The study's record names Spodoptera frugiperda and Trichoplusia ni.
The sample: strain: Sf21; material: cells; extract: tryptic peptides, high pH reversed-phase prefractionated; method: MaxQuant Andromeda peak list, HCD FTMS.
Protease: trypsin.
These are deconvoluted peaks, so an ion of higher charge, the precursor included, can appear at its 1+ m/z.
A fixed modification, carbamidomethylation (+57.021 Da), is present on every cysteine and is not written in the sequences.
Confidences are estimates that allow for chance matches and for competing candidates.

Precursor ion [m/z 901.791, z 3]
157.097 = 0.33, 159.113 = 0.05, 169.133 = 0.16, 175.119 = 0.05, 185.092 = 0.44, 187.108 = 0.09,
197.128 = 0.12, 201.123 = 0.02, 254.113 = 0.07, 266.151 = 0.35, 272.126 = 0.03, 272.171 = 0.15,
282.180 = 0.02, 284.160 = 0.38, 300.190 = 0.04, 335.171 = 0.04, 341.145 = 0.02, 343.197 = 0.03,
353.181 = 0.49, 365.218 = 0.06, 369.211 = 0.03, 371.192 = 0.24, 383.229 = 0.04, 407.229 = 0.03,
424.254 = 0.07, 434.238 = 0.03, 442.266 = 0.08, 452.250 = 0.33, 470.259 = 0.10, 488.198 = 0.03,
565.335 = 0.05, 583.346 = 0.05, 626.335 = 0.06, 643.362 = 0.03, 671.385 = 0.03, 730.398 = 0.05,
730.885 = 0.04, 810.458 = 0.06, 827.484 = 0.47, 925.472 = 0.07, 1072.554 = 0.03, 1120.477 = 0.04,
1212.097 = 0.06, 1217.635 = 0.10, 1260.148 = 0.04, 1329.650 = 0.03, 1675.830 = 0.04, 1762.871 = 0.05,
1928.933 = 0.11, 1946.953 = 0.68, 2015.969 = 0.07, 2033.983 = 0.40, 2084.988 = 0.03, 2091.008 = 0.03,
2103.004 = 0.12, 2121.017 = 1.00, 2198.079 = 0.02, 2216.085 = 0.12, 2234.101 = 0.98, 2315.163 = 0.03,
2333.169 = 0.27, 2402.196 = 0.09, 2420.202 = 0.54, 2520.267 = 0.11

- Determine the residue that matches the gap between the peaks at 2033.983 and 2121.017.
  Subtraction gives 87.034, which matches the residue mass of serine (S) (87.032).

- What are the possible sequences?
    SPVSVLSSPSSSELEQFDALSQRPR | 0.99

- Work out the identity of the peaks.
  157.097 → a2
159.113 → internal VS-CO
169.133 → internal PV-CO
175.119 → y1
185.092 → b2
187.108 → internal VS
197.128 → internal PV
201.123 → internal LS
254.113 → internal SSP-H2O
266.151 → b3-H2O
272.126 → internal SSP
272.171 → y2
282.180 → internal SVL-H2O
284.160 → b3
300.190 → internal SVL
343.197 → a4
353.181 → b4-H2O
371.192 → b4
383.229 → internal PVSV
442.266 → a5
452.250 → b5-H2O
470.259 → b5
488.198 → internal PSSSE
565.335 → b6-H2O
583.346 → b6
626.335 → y5-NH3
643.362 → y5
810.458 → y7-NH3
827.484 → y7
1072.554 → y9-NH3
1217.635 → y10
1260.148 → y23++
1329.650 → y11-NH3
1675.830 → y14
1762.871 → y15
1928.933 → y17-H2O
1946.953 → y17
2015.969 → y18-H2O
2033.983 → y18
2103.004 → y19-H2O
2121.017 → y19
2216.085 → y20-H2O
2234.101 → y20
2315.163 → y21-H2O
2333.169 → y21
2402.196 → y22-H2O
2420.202 → y22

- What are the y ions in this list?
  y1, y2, y5, y7, y10, y14, y15, y17, y18, y19, y20, y21, y22 and y23.

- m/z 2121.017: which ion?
  m/z 2121.017 = y19; the last 19 residues (SSPSSSELEQFDALSQRPR), charge 1+.

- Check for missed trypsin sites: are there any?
  Zero.